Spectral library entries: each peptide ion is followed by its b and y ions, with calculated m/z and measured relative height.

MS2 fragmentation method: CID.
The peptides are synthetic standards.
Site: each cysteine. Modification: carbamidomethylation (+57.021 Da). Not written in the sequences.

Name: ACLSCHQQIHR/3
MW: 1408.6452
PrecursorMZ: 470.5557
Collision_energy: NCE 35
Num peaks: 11
175.119 1 y1
232.075 12 b2
312.178 2 y2
345.159 3 b3
409.723 2 y6^2
425.262 2 y3
489.738 4 y7^2
533.254 22 y8^2
589.796 100 y9^2
618.274 2 b10^2
669.811 5 y10^2

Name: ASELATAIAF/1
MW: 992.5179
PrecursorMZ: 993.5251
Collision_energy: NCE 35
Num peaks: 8
472.240 3 b5
522.292 2 y5
573.288 5 b6
593.329 1 y6
644.325 24 b7
706.413 2 y7
757.409 100 b8
828.446 97 b9

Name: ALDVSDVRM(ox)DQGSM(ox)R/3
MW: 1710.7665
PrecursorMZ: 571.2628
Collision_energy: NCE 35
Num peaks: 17
185.128 6 b2
300.155 12 b3
399.224 8 b4
466.208 4 y4
486.256 4 b5
506.719 5 y8^2
556.253 15 y9^2
559.761 4 b10^2
594.266 1 y5
601.283 3 b6
613.766 17 y10^2
623.790 6 b11^2
657.282 45 y11^2
700.351 3 b7
706.816 37 y12^2
764.330 100 y13^2
820.872 1 y14^2

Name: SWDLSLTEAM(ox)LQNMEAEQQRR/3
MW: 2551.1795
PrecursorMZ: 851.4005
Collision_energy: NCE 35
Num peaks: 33
274.119 8 b2
389.146 17 b3
394.212 2 y6^2
458.733 3 y7^2
459.279 5 y3
502.230 8 b4
524.254 3 y8^2
581.275 8 y9^2
587.337 5 y4
589.262 9 b5
645.304 9 y10^2
702.346 18 b6
716.380 11 y5
775.364 21 y12^2
787.417 21 y6
803.393 9 b7
810.883 50 y13^2
875.404 41 y14^2
916.460 5 y7
925.928 100 y15^2
932.436 5 b8
982.470 56 y16^2
1003.473 5 b9
1025.986 88 y17^2
1047.500 8 y8
1082.528 30 y18^2
1140.041 76 y19^2
1150.509 3 b10
1161.543 3 y9
1189.541 3 b20^2
1233.081 2 y20^2
1289.602 2 y10
1402.686 2 y11

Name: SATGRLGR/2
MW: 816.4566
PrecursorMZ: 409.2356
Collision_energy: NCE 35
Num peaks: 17
159.076 42 b2
175.119 51 y1
232.140 21 y2
251.166 4 y4^2
260.124 11 b3
279.677 19 y5^2
317.146 4 b4
322.180 67 b7^2
330.201 100 y6^2
345.224 54 y3
365.720 36 y7^2
473.247 26 b5
501.326 12 y4
558.347 16 y5
586.331 9 b6
643.352 74 b7
659.395 15 y6

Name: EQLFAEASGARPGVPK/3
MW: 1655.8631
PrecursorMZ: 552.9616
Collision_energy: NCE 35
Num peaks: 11
244.166 1 y2
258.108 1 b2
391.238 5 y8^2
434.754 6 y9^2
470.272 15 y10^2
497.308 3 y5
534.793 27 y11^2
570.312 100 y12^2
643.846 47 y13^2
700.388 53 y14^2
707.360 1 b14^2

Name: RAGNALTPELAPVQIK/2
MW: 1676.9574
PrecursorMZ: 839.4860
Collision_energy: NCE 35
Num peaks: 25
260.197 2 y2
388.255 3 y3
470.247 2 b5
487.324 2 y4
512.283 3 b10^2
547.801 3 b11^2
583.331 7 b6
584.377 33 y5
596.328 2 b12^2
640.385 5 y12^2
645.862 2 b13^2
655.414 9 y6
684.379 23 b7
709.891 6 b14^2
766.433 8 b15^2
768.498 8 y7
910.474 17 b9
994.593 17 y9
1023.558 19 b10
1094.595 100 b11
1095.641 47 y10
1208.725 1 y11
1290.716 18 b13
1418.775 16 b14
1531.859 7 b15

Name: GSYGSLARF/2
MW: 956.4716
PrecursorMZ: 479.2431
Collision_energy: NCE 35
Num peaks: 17
145.061 2 b2
166.086 26 y1
308.124 6 b3
322.187 26 y2
365.146 15 b4
393.224 61 y3
396.704 53 b8^2
407.216 100 y7^2
450.732 8 y8^2
452.178 17 b5
506.309 34 y4
565.262 20 b6
593.341 34 y5
636.299 12 b7
650.362 67 y6
792.400 64 b8
813.425 10 y7

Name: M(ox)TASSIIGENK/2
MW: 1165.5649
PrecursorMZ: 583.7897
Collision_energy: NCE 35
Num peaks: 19
249.090 40 b2
261.156 25 y2
320.127 15 b3
390.198 10 y3
407.159 15 b4
447.220 85 y4
459.748 10 y9^2
494.192 10 b5
560.304 60 y5
607.276 10 b6
673.388 15 y6
720.360 25 b7
760.420 55 y7
777.381 5 b8
847.452 100 y8
906.424 20 b9
918.489 60 y9
1019.537 10 y10
1020.467 10 b10

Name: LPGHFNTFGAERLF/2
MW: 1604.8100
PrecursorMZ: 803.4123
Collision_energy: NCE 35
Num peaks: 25
405.224 5 b4
435.271 8 y3
552.293 9 b5
564.314 7 y4
586.280 1 b11^2
601.304 2 y10^2
635.351 5 y5
664.331 12 b12^2
666.336 5 b6
669.833 55 y11^2
692.373 24 y6
698.344 29 y12^2
720.873 12 b13^2
746.870 100 y13^2
767.383 6 b7
839.441 22 y7
914.452 6 b8
940.489 20 y8
971.473 2 b9
1042.510 4 b10
1054.532 46 y9
1171.553 6 b11
1201.600 48 y10
1338.659 6 y11
1395.680 16 y12

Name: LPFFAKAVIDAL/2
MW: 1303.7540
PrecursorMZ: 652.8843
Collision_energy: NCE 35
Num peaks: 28
203.139 8 y2
211.144 7 b2
318.166 12 y3
358.213 11 b3
400.747 1 y8^2
431.250 17 y4
437.763 3 b8^2
474.282 4 y9^2
494.305 8 b9^2
505.281 14 b4
530.318 11 y5
547.816 5 y10^2
551.818 76 b10^2
576.318 19 b5
587.337 95 b11^2
596.342 100 y11^2
601.356 9 y6
704.413 10 b6
729.451 18 y7
775.450 8 b7
800.488 34 y8
874.519 67 b8
947.556 43 y9
987.603 68 b9
1094.625 42 y10
1102.630 31 b10
1173.667 13 b11
1191.677 6 y11